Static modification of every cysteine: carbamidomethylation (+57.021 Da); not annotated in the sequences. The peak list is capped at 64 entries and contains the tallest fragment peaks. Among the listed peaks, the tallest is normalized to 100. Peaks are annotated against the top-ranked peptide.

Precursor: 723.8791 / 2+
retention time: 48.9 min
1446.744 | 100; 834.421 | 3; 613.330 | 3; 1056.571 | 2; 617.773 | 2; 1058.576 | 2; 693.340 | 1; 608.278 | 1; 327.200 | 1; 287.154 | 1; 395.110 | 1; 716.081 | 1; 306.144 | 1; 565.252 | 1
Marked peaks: 1446.744: p, 834.421: y7, 613.330: b5
ID: IRIDDLGNNNFR - 0.60
Precursor neutral mass: 1445.744 Da

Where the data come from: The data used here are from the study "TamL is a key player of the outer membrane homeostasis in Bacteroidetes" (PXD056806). Organism(s): Flavobacterium johnsoniae. The study asks what the TamA-like lipoprotein TamL does in the Bacteroidota Flavobacterium johnsoniae, using an IPTG-controlled TamL depletion strain. Cells were grown with IPTG (TamL expressed) or without it (TamL depleted), and outer membrane fractions and outer membrane vesicles were compared by label-free proteomics, with lipidomics and pull-downs as further analyses. The digest was prepared with trypsin. The mass spectrometer was timsTOF Pro.